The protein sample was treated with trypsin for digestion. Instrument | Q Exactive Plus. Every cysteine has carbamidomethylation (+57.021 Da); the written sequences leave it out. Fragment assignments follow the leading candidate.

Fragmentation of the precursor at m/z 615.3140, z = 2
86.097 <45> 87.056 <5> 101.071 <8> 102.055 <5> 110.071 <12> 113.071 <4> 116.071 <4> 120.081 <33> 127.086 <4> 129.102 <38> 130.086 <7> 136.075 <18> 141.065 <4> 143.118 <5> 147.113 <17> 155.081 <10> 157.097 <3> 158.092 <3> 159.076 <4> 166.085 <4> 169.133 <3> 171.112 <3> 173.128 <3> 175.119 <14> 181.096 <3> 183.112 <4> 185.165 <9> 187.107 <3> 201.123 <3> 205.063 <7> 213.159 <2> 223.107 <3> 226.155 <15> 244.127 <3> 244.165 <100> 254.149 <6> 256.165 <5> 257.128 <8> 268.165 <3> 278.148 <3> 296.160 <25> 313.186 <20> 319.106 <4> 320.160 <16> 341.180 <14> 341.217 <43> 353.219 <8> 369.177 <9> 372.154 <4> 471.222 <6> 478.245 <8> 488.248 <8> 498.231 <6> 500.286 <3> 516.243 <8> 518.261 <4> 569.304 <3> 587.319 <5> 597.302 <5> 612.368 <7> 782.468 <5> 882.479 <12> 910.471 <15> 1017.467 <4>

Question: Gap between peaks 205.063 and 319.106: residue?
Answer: The residue mass of asparagine (N) is 114.043, which matches the gap of 114.043.

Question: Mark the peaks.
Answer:
y_1 +K: 147.113
y_2 +P: 244.165
y_3 +P: 341.217
y_6 +ASL: 612.368
y_8 +GI: 782.468
b_2 +M(+15.99)G: 205.063
b_3 +N: 319.106
y_1-18: 129.102
y_1-17: 130.086
y_2-18: 226.155
b_2-64: 141.065
imm(L/I): 86.097
imm(N): 87.056
imm(E): 102.055

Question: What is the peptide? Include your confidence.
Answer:
- M(+15.99)GNEGIASLPPK | 0.99

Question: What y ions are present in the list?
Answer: y1, y2, y3, y6 and y8.

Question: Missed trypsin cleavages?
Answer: None were missed.

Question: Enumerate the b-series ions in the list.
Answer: b2 and b3.

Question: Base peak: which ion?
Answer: The signal at m/z 244.165 is annotated y_2: the last 2 residues (PK), charge 1+.